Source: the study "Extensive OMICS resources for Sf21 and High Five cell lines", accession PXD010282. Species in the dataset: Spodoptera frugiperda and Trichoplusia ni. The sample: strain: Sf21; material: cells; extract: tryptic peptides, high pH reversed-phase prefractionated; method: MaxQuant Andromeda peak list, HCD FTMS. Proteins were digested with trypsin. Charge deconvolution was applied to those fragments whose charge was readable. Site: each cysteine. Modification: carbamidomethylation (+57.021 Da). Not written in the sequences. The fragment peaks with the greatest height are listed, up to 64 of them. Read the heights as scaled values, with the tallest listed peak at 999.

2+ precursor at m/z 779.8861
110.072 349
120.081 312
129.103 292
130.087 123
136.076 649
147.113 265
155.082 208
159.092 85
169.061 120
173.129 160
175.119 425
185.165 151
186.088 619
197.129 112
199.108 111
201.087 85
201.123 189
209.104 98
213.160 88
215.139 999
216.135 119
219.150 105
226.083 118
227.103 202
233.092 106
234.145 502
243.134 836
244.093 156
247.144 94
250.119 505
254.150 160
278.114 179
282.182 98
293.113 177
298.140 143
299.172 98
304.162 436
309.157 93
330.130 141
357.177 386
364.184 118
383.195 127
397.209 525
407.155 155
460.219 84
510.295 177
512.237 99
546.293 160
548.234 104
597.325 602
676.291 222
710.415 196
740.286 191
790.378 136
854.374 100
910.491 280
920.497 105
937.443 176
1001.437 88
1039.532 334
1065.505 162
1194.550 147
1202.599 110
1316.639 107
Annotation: 147.113 is y_1 | 234.145 is y_2 | 397.209 is y_3 | 510.295 is y_4 | 597.325 is y_5 | 710.415 is y_6 | 910.491 is y_8 | 1039.532 is y_9 | 1202.599 is y_10 | 1316.639 is y_11 | 243.134 is b_2 | 357.177 is b_3 | 129.103 is y_1-H2O | 130.087 is y_1-NH3 | 216.135 is y_2-H2O | 215.139 is a_2 | 173.129 is IS-CO internal | 201.087 is EA internal | 201.123 is IS internal | 226.083 is EN-H2O internal | 244.093 is EN internal | 250.119 is NY-CO internal | 278.114 is NY internal | 293.113 is YE internal | 330.130 is EEA internal | 364.184 is SLY internal | 407.155 is ENY internal | 136.076 is imm. Y
Plausible peptides:
#1 LENYEEAISLYSK [99%]
Calculated mass: 1557.7563 Da | Precursor error: +0.9 ppm | Backbone bonds with an ion: 10 of 12 | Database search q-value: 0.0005 | From protein: Protein unc-45 homolog B (LOC118274680, A0A2H1V0Z9) | Protein positions: 21-33 | Taxon: Spodoptera frugiperda